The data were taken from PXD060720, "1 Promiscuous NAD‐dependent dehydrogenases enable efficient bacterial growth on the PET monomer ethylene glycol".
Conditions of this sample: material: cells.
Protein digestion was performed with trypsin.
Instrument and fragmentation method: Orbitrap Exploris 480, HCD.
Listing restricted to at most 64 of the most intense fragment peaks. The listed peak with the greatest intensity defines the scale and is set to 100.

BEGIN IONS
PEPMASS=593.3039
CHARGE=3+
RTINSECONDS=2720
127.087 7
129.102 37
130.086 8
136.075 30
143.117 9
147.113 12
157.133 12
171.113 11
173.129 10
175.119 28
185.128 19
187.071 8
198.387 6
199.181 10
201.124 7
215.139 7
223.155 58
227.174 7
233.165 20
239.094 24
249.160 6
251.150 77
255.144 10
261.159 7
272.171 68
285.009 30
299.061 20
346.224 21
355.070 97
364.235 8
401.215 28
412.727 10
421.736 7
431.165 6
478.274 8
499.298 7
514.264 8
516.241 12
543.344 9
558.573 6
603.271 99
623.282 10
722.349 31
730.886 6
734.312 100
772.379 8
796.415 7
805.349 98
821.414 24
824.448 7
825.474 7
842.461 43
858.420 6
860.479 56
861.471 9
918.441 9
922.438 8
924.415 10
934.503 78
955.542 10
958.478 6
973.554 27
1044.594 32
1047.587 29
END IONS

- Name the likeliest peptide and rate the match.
  KLLSTETSLAMSDEPR (confidence 0.99)

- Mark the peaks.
  157.133 is int LA-CO | 173.129 is int LS-CO | 175.119 is y1+ | 185.128 is int LA | 199.181 is int LL-CO | 201.124 is int LS | 227.174 is int LL | 255.144 is y2-NH3+ | 272.171 is y2+ | 401.215 is y3+ | 421.736 is b8-H2O++ | 478.274 is b9-H2O++ | 516.241 is y4+ | 543.344 is b5+ | 603.271 is y5+ | 734.312 is y6+ | 805.349 is y7+ | 842.461 is b8-H2O+ | 860.479 is b8+ | 918.441 is y8+ | 955.542 is b9-H2O+ | 973.554 is b9+ | 1044.594 is b10+

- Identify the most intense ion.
  The peak at m/z 734.312 is y6+: the last 6 residues (MSDEPR), charge 1+.

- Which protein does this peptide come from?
  DUF1013 domain-containing protein (Pden_2258, A1B4A6), residues 188 to 203.

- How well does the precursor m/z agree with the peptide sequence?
  -1.6 ppm, based on a calculated m/z of 593.3049.